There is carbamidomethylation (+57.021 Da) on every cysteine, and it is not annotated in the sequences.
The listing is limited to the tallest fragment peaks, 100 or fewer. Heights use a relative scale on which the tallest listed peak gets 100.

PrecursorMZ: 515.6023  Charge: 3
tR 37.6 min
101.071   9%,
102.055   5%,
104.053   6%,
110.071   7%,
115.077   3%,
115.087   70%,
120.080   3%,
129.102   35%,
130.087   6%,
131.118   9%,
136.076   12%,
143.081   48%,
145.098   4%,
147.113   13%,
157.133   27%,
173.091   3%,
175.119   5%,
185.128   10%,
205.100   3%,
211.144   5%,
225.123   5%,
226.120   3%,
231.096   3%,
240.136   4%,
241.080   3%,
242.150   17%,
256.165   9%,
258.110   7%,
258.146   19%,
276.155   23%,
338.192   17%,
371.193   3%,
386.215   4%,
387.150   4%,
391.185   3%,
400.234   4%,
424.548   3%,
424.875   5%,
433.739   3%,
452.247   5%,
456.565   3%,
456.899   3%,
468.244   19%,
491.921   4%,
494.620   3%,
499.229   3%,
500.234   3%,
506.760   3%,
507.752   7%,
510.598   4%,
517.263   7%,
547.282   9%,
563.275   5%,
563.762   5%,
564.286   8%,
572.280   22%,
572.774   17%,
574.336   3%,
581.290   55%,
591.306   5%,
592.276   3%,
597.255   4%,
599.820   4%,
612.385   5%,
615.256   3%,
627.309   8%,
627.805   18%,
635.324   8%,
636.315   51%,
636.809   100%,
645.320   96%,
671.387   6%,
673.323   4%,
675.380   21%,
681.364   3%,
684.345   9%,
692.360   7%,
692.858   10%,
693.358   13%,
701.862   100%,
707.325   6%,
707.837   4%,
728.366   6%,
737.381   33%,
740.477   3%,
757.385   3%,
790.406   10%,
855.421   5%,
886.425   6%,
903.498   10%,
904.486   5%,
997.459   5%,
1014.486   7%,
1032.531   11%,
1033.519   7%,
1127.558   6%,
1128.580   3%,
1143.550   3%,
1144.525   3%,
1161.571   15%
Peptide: AAIQEELDKRDEK, 99%
Modifications: none
Cleavages seen: 12 of 12
Observed mass: 1543.785 Da
Order not fixed by the main ion series: none
Fragment ions: 101.071 (immonium Q), 102.055 (immonium E), 115.087 (a2), 129.102 (y1-H2O), 130.087 (y1-NH3), 143.081 (b2), 147.113 (y1), 157.133 (internal AI-CO), 185.128 (internal AI), 242.150 (internal IQ), 256.165 (b3), 258.110 (internal QE), 258.146 (y2-H2O), 276.155 (y2), 338.192 (y5^2), 371.193 (internal IQE), 387.150 (internal QEE), 391.185 (y3), 452.247 (y7^2), 468.244 (y11^3), 491.921 (y12^3), 500.234 (internal IQEE), 547.282 (y4), 572.280 (y9-H2O^2), 572.774 (y9-NH3^2), 581.290 (y9^2), 635.324 (b11^2), 636.315 (y10-H2O^2), 636.809 (y10-NH3^2), 645.320 (y10^2), 675.380 (y5), 692.858 (y11-H2O^2), 693.358 (y11-H2O^2 M+1), 701.862 (y11^2), 737.381 (y12^2), 790.406 (y6), 1032.531 (y8), 1161.571 (y9)

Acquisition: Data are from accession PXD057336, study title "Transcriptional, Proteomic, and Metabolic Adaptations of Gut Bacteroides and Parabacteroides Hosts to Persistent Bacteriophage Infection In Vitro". Proteins were cut into peptides with trypsin. Fragmentation: HCD; instrument: Orbitrap Exploris 480.